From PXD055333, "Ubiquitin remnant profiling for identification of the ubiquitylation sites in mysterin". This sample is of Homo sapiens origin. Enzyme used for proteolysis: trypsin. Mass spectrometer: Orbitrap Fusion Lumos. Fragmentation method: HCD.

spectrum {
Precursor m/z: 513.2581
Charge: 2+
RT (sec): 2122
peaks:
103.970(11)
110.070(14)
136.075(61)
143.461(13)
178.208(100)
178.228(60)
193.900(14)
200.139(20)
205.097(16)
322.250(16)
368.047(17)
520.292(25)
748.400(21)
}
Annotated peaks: 520.292 y3 +MK[+114.0429]K, 748.400 y5 +DL, 136.075 imm. Y
Assignment: YNDLMK[+114.0429]K (more likely than not) / YNDLMKK[+114.0429] (less likely)
Protein's organism: Homo sapiens